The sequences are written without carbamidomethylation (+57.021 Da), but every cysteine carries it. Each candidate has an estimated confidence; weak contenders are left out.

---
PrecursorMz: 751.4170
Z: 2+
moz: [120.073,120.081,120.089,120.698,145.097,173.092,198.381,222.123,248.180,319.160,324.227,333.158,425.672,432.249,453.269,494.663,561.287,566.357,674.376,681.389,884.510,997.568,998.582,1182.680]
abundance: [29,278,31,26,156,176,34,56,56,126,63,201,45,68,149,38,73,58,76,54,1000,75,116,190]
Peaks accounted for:
mz,ion
319.160,y3 +DGK
432.249,y4 +I
561.287,y5 +E
674.376,y6 +L
884.510,y8 +PI
1182.680,y11 +GQL
173.092,b2 +TA
145.097,a2
324.227,int. LPI
333.158,int. FGQ
453.269,int. PILE
566.357,int. PILEI
120.081,imm. F
Best candidate: TAFGQLPILEIDGK
Probability correct: 99%
Chemical formula: C69H112N16O21
Error: +0.4 ppm
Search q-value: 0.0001
Observed mass: 1500.819 Da
Residues the ladder does not order: T1-A2, G4-L6, P7-I8, D12-K14

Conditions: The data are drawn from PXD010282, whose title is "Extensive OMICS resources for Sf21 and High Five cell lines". Species listed for the study: Spodoptera frugiperda and Trichoplusia ni. The protease used was trypsin. Fragment m/z values are singly charged equivalents where a charge could be assigned, and as recorded otherwise.